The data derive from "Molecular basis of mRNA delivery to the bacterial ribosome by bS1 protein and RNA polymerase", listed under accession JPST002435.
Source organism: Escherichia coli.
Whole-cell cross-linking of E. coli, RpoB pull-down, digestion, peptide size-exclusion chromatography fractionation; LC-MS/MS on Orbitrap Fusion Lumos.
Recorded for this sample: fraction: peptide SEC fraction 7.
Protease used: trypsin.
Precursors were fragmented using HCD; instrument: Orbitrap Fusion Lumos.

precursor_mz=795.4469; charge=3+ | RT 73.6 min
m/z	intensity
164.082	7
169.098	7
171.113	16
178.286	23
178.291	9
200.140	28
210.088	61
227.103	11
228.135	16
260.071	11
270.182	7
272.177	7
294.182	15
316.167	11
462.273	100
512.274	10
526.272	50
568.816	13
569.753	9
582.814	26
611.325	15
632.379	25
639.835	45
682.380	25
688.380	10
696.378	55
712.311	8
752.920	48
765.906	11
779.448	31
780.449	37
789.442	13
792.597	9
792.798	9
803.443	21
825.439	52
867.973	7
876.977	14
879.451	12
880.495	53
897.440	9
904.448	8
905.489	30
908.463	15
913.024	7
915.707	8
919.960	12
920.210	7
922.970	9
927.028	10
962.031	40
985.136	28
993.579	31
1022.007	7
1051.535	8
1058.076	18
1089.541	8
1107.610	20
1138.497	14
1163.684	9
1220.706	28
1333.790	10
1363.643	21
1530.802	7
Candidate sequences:
  AVVFDRHPEIGGLLTFGIPAFK (prob. 0.99)
Chemical formula: C114H174N28O28
Calculated mass: 2383.3052 Da
From protein: Glutamate synthase [NADPH] small chain (gltD, P09832)
Neutral mass: 2383.319 Da
Fragment assignments: 169.098 [internal PA] | 171.113 [b2] | 227.103 [internal PE] | 228.135 [internal IGG] | 270.182 [b3] | 294.182 [y2] | 316.167 [internal PAF] | 462.273 [y4] | 526.272 [b9²⁺] | 582.814 [b10²⁺] | 611.325 [b11²⁺] | 632.379 [y6] | 639.835 [b12²⁺] | 688.380 [b6] | 696.378 [b13²⁺] | 752.920 [b14²⁺] | 779.448 [y7] | 780.449 [y15²⁺] | 789.442 [p-H2O³⁺] | 803.443 [b15²⁺] | 825.439 [b7] | 867.973 [b16-H2O²⁺] | 876.977 [b16²⁺] | 880.495 [y8] | 905.489 [b17²⁺] | 927.028 [y17²⁺] | 962.031 [b18²⁺] | 993.579 [y9] | 1051.535 [b9] | 1058.076 [y19²⁺] | 1107.610 [y20²⁺] | 1163.684 [y11] | 1220.706 [y12] | 1333.790 [y13]